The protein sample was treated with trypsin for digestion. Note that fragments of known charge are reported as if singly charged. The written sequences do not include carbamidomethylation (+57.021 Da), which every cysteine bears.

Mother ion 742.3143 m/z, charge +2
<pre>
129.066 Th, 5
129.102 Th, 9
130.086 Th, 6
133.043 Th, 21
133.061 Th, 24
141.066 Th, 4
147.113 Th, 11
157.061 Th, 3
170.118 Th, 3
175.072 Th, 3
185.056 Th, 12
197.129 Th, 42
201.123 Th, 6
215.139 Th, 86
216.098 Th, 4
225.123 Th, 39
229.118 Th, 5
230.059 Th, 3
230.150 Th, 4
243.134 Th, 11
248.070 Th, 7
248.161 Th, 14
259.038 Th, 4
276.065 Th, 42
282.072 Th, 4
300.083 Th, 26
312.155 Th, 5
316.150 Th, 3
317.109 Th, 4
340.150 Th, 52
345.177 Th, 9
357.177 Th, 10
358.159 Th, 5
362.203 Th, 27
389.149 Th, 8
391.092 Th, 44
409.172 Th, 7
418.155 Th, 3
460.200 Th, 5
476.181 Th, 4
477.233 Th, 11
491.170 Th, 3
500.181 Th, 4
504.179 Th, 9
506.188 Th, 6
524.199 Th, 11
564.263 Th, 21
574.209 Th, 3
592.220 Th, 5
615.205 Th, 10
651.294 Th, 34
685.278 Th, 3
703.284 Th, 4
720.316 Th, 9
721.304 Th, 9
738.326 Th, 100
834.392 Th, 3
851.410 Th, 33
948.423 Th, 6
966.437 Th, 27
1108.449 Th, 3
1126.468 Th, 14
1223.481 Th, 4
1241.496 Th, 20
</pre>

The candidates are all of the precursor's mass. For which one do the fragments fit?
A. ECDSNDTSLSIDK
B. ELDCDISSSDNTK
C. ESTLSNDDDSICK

ELDCDISSSDNTK, candidate B. Count the b and y ions that match: 1 for A, 13 for B and 1 for C.

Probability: 99%
Peak identities: y1-H2O (129.102) | y1-NH3 (130.086) | imm C(cam) (133.043) | y1 (147.113) | internal-SS-H2O (157.061) | internal-SS (175.072) | internal-IS (201.123) | a2 (215.139) | internal-NT (216.098) | b2-H2O (225.123) | internal-LD (229.118) | y2-H2O (230.150) | b2 (243.134) | internal-DC-CO (248.070) | y2 (248.161) | internal-DC (276.065) | internal-DIS (316.150) | internal-SDN (317.109) | b3-H2O (340.150) | y3-NH3 (345.177) | b3 (358.159) | y3 (362.203) | internal-LDC (389.149) | internal-DCD (391.092) | internal-SDNT (418.155) | y4-NH3 (460.200) | internal-CDIS (476.181) | y4 (477.233) | b4-H2O (500.181) | internal-LDCD (504.179) | y5 (564.263) | b5-H2O (615.205) | y6 (651.294) | y7-H2O (720.316) | y7-NH3 (721.304) | y7 (738.326) | y8-NH3 (834.392) | y8 (851.410) | y9-H2O (948.423) | y9 (966.437) | y10-H2O (1108.449) | y10 (1126.468) | y11-H2O (1223.481) | y11 (1241.496)